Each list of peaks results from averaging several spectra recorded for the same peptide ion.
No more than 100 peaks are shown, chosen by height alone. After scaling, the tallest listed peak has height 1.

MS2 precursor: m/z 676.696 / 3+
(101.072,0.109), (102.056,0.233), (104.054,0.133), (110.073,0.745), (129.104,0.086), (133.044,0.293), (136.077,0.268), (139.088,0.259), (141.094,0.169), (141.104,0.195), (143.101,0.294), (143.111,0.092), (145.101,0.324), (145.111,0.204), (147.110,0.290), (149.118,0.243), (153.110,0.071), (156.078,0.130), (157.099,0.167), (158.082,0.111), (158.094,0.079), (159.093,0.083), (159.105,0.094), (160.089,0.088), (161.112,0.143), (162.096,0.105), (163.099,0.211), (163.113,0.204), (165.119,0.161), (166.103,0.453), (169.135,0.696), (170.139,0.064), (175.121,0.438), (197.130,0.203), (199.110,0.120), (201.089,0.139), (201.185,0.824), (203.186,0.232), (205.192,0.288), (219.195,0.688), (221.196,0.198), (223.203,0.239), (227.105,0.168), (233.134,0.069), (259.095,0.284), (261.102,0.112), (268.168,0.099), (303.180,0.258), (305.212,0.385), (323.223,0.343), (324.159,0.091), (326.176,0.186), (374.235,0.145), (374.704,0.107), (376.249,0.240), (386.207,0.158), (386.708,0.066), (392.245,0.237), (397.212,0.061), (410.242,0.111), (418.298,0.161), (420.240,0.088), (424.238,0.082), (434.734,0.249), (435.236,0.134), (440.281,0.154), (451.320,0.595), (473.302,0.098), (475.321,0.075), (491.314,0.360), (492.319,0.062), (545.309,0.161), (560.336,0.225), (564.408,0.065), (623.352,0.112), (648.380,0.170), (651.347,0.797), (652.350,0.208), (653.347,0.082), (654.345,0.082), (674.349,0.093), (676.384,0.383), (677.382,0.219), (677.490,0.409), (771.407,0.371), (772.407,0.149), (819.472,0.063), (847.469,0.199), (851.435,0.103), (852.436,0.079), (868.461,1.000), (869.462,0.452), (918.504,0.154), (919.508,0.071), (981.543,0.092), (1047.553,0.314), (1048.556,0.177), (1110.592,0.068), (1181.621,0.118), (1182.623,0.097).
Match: (itraq8)-SVC(cam)PVAELPPEIEQR
Probability correct: 0.99
PTMs: an iTRAQ 8-plex tag on the N-terminus and carbamidomethylation on C3
Calculated mass: 2027.0664 Da
Explained intensity: 38%
From protein: N-acetylglucosamine-6-phosphate deacetylase (nagA, P0AF18)
Order not fixed by the main ion series: P4-V5, I12-E13
Peak assignments: 101.07 (immonium Q) | 102.06 (immonium E) | 133.04 (immonium C(cam)) | 158.09 (y1-NH3) | 175.12 (y1) | 268.17 (internal PVA) | 303.18 (y2) | 305.21 (whole tag) | 324.16 (internal PPE) | 386.21 (y6++) | 386.71 (y6++ M+1) | 392.25 (b1) | 397.21 (internal PVAE) | 434.73 (y7++) | 435.24 (y7++ M+1) | 473.30 (b2-H2O) | 491.31 (b2) | 492.32 (b2 M+1) | 545.31 (y4) | 623.35 (a3) | 651.35 (b3) | 652.35 (b3 M+1) | 653.35 (b3 M+2) | 674.35 (y5) | 771.41 (y6) | 772.41 (y6 M+1) | 819.47 (a5) | 847.47 (b5) | 851.44 (y7-NH3) | 852.44 (y7-NH3 M+1) | 868.46 (y7) | 869.46 (y7 M+1) | 918.50 (b6) | 919.51 (b6 M+1) | 981.54 (y8) | 1047.55 (b7) | 1048.56 (b7 M+1) | 1110.59 (y9) | 1181.62 (y10) | 1182.62 (y10 M+1)

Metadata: Organism(s): Escherichia coli. Precursor fragmentation: HCD.